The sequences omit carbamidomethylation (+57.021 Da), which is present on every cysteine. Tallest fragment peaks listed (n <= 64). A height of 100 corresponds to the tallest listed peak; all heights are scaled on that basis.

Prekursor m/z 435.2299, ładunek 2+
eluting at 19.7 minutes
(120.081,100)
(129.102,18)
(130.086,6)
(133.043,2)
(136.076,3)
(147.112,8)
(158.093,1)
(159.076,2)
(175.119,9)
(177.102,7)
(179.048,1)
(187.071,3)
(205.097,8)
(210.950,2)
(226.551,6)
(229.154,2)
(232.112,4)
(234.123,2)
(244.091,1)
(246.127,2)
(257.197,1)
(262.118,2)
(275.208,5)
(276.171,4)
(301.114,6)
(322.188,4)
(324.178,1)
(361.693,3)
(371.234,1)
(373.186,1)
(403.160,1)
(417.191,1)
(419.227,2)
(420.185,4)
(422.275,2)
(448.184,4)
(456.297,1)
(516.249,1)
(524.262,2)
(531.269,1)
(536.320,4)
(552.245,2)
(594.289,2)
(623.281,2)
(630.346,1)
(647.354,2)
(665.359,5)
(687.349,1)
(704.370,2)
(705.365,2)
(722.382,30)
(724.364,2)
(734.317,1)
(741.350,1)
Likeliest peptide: FGENFKK, confident, 99%
PTMs: none; Chemical formula: C41H60N10O11; Theoretical neutral mass: 868.4443 Da; Explained intensity: 79%; Bond coverage: 6 of 6; From protein: PpiC domain-containing protein (CBS1_04910, A0ABX5QSI1); Order not shown by the fragments: none
Fragment annotation:
(120.081,100) immonium F
(129.102,18) y1-H2O
(130.086,6) y1-NH3
(133.043,2) n/a
(136.076,3) n/a
(147.112,8) y1
(158.093,1) n/a
(159.076,2) internal-GE-CO
(175.119,9) n/a
(177.102,7) a2
(179.048,1) n/a
(187.071,3) internal-GE
(205.097,8) b2
(210.950,2) n/a
(226.551,6) n/a
(229.154,2) n/a
(232.112,4) n/a
(234.123,2) internal-NF-CO
(244.091,1) internal-EN
(246.127,2) n/a
(257.197,1) y2-H2O
(262.118,2) internal-NF
(275.208,5) y2
(276.171,4) internal-FK
(301.114,6) internal-GEN
(322.188,4) n/a
(324.178,1) y5-H2O^2
(361.693,3) y6^2
(371.234,1) n/a
(373.186,1) n/a
(403.160,1) n/a
(417.191,1) n/a
(419.227,2) n/a
(420.185,4) a4
(422.275,2) y3
(448.184,4) b4
(456.297,1) n/a
(516.249,1) n/a
(524.262,2) n/a
(531.269,1) n/a
(536.320,4) y4
(552.245,2) n/a
(594.289,2) n/a
(623.281,2) n/a
(630.346,1) n/a
(647.354,2) y5-H2O
(665.359,5) y5
(687.349,1) n/a
(704.370,2) y6-H2O
(705.365,2) n/a
(722.382,30) y6
(724.364,2) n/a
(734.317,1) n/a
(741.350,1) n/a

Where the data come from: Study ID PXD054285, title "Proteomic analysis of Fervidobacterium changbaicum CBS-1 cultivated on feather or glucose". The origin of the sample is Fervidobacterium changbaicum. Recorded for this sample: strain: CBS-1; genome: CP026721. Digestion of the proteins employed trypsin. Spectra from Orbitrap Exploris 480.